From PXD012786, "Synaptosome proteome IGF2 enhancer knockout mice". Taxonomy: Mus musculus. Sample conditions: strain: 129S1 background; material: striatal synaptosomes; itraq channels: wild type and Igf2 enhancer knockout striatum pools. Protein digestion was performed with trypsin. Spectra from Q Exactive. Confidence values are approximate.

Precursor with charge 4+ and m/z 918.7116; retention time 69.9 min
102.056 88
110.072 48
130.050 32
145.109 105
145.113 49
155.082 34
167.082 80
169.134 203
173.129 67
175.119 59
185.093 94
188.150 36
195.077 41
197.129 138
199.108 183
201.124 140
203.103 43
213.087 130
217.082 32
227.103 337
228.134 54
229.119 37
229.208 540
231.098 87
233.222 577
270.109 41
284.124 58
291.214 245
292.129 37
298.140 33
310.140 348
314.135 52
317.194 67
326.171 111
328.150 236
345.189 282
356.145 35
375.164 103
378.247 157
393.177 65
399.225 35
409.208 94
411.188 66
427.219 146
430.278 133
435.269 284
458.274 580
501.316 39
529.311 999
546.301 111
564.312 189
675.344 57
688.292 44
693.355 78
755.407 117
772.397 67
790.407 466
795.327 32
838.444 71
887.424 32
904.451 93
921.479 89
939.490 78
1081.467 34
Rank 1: [iTRAQ4plex]-AELAPETTETPVETPETVQATDLSLNPEEGSK[iTRAQ4plex] (90%)
Modifications: an iTRAQ 4-plex tag on the N-terminus and an iTRAQ 4-plex tag on K32 | Formula: C151[13C]6H255N37[15N]2O61 | Monoisotopic mass: 3670.8193 Da | Share of listed intensity explained: 76% | Source protein: Proline-rich transmembrane protein 2 (Prrt2, E9PUL5) | Protein's organism: Mus musculus | Observed mass: 3670.817 Da | Order taken from the database: A1-E2, P5-E6, T7-L25
Peak assignments: imm(E) 102.056 | intact tag 145.109 | internal PV-CO 169.134 | internal TV-CO 173.129 | internal TT-H2O 185.093 | a1+ 188.150 | internal PV 197.129 | internal TP 199.108 | internal TV 201.124 | internal TT 203.103 | internal ET-H2O 213.087 | internal TD 217.082 | internal PE 227.103 | internal VQ 228.134 | internal VE 229.119 | internal ET 231.098 | y1+ 291.214 | internal APE 298.140 | internal PET-H2O 310.140 | a2+ 317.194 | internal PVE 326.171 | internal PET 328.150 | b2+ 345.189 | internal PEE 356.145 | y2+ 378.247 | internal ETPV 427.219 | a3+ 430.278 | y3+ 435.269 | b3+ 458.274 | a4+ 501.316 | b4+ 529.311 | y4-H2O+ 546.301 | y4+ 564.312 | y5-H2O+ 675.344 | y5+ 693.355 | b6+ 755.407 | y6-H2O+ 772.397 | y6+ 790.407 | b7-H2O+ 838.444 | y7-NH3+ 887.424 | y7+ 904.451 | b8-H2O+ 939.490